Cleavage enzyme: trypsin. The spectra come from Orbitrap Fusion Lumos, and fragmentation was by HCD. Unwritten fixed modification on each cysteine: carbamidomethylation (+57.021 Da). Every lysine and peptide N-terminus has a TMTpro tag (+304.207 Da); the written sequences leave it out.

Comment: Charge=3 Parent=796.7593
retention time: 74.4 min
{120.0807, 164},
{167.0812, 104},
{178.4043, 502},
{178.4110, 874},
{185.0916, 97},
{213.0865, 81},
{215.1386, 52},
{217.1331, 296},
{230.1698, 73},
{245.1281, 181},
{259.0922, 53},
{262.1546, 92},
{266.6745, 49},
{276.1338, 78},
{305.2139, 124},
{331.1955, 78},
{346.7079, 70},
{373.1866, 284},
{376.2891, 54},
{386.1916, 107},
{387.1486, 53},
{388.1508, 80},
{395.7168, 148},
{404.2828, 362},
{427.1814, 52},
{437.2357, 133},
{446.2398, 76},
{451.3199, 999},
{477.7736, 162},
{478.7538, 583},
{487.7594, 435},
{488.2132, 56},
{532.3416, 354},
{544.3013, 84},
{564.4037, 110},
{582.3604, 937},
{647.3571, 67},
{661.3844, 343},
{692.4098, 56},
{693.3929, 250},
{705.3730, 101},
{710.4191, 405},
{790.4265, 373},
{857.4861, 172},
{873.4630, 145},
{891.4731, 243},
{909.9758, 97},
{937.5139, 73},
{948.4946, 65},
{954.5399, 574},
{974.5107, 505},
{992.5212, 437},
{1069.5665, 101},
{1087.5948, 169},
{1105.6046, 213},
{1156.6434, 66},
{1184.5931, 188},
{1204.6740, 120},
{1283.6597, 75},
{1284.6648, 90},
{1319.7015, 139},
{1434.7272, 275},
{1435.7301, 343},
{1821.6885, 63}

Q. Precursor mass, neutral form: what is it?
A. Result 2387.256 Da; calc: (m/z − 1.00728) × 3.

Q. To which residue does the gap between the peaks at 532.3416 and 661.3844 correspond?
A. The spacing comes out at 129.0428. That corresponds to glutamate (E), residue mass 129.0426.

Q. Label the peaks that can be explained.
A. immonium F = 120.08; int(DP-CO) = 185.09; int(DP) = 213.09; int(TL) = 215.14; int(PF-CO) = 217.13; int(PF) = 245.13; int(EE) = 259.09; int(FQ) = 276.13; whole tag = 305.21; int(PFQ) = 373.19; a1+ = 376.29; int(QEE) = 387.15; b1+ = 404.28; int(VDDP) = 427.18; y1+ = 451.32; y5++ = 477.77; int(DPFQ) = 488.21; b2+ = 532.34; y2+ = 582.36; b3+ = 661.38; y3-H2O+ = 692.41; y3-NH3+ = 693.39; y3+ = 710.42; b4+ = 790.43; y4+ = 857.49; b5-H2O+ = 873.46; b5+ = 891.47; y5-NH3+ = 937.51; y5+ = 954.54; b6-H2O+ = 974.51; b6+ = 992.52; y6+ = 1069.57; b7-H2O+ = 1087.59; b7+ = 1105.60; y7+ = 1184.59; b8+ = 1204.67; y8+ = 1283.66; y8+ isotope = 1284.66; b9+ = 1319.70; b10+ = 1434.73; b10+ isotope = 1435.73

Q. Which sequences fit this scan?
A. VQEETTLVDDPFQMK, almost certain

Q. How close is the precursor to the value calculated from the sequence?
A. Since the calculated m/z is 796.7586, the error works out to +0.9 ppm.

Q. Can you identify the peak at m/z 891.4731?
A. The signal at m/z 891.4731 is annotated b5+: the first 5 residues (VQEET), charge 1+.

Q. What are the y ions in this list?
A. y1, y2, y3, y4, y5, y6, y7 and y8.

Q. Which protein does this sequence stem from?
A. Splicing factor C9orf78 (C9orf78, Q9NZ63), residues 58 to 72.